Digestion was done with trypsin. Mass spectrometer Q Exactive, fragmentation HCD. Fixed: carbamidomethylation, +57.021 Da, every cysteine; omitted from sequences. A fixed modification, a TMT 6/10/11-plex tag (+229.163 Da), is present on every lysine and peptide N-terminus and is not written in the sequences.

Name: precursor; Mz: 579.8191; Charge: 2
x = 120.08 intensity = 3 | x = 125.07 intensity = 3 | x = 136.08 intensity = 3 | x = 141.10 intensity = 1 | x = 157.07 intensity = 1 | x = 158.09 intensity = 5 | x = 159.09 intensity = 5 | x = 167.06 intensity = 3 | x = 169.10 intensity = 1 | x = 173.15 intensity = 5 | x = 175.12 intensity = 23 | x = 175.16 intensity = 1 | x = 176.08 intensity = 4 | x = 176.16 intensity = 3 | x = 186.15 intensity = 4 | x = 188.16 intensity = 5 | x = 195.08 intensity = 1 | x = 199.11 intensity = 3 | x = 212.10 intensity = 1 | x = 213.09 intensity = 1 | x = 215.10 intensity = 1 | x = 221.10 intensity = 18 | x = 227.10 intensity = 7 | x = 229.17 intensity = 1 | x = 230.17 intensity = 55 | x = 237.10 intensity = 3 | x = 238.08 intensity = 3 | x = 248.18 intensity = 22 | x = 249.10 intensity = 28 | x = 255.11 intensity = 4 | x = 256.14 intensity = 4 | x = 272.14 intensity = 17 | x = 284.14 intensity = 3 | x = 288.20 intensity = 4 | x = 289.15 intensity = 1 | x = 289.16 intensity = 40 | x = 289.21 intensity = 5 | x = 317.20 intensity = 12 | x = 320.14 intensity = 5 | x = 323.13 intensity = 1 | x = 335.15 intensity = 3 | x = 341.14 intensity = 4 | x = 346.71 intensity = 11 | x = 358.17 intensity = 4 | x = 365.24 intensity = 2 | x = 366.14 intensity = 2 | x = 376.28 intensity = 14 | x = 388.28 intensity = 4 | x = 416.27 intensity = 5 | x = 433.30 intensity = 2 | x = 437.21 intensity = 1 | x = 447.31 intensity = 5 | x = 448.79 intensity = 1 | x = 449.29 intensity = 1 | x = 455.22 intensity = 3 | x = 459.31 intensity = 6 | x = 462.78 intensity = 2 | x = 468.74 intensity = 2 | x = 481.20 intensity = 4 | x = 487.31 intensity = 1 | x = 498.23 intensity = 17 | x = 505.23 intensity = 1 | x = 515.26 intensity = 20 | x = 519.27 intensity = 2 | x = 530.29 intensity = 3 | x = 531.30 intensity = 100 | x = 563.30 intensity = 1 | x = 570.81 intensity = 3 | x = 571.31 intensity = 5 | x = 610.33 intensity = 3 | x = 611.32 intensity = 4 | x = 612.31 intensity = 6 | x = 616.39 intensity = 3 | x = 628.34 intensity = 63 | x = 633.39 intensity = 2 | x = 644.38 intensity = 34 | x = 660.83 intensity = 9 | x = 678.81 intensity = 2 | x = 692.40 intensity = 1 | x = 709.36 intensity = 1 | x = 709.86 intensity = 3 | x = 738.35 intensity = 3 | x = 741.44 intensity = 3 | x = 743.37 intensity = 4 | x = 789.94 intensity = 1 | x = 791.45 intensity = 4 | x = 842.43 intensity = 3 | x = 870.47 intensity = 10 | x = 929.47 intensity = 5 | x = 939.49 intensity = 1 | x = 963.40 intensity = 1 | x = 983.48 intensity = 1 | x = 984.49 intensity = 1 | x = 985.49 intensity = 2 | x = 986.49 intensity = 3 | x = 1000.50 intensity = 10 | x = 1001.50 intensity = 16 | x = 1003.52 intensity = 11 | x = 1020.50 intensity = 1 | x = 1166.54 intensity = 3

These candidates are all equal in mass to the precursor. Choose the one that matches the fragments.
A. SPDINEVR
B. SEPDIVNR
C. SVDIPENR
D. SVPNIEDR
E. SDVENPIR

It's C: SVDIPENR. Matched b and y fragment ions: 3 for A, 5 for B, 12 for C, 5 for D and 6 for E.

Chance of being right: 99%
Identified fragments: 158.09 (y1-NH3); 175.12 (y1); 199.11 (int. PE-CO); 215.10 (int. VD); 227.10 (int. PE); 230.17 (cleaved tag); 272.14 (y2-NH3); 289.16 (y2); 289.21 (a1); 317.20 (b1); 323.13 (int. PEN-H2O); 341.14 (int. PEN); 388.28 (a2); 416.27 (b2); 498.23 (y4-NH3); 515.26 (y4); 531.30 (b3); 570.81 (precursor-H2O++); 571.31 (precursor-NH3++); 610.33 (y5-H2O); 611.32 (y5-NH3); 616.39 (a4); 628.34 (y5); 644.38 (b4); 741.44 (b5); 743.37 (y6); 842.43 (y7); 870.47 (b6)